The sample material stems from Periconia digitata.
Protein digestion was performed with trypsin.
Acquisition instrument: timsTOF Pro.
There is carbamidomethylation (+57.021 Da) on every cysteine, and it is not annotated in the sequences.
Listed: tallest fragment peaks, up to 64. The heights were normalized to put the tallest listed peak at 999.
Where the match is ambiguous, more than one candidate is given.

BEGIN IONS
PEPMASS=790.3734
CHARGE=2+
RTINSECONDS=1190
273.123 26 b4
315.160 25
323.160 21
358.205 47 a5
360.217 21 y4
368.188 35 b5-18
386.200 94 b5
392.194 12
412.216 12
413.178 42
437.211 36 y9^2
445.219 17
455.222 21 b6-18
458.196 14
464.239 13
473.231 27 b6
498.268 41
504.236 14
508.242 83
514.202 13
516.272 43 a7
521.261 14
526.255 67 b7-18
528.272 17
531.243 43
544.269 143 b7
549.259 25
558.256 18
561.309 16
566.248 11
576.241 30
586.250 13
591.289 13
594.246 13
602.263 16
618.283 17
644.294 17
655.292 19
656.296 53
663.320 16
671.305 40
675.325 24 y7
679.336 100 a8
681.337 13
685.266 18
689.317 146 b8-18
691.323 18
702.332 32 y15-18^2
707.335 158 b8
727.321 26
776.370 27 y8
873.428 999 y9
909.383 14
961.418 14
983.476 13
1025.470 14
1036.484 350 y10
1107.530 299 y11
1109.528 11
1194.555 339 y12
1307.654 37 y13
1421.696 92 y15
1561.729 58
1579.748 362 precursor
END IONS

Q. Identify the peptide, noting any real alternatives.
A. SAGGLSAYPTDAEAAAK
How sure: 99%

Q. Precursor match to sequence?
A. m/z calculated: 790.3836. Resulting error: -12.9 ppm.

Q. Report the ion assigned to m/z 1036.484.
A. The ion observed at m/z 1036.484 is y10. It represents the last 10 residues (YPTDAEAAAK), charge 1+.

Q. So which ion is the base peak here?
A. m/z 873.428 corresponds to y9, i.e. the last 9 residues (PTDAEAAAK), charge 1+.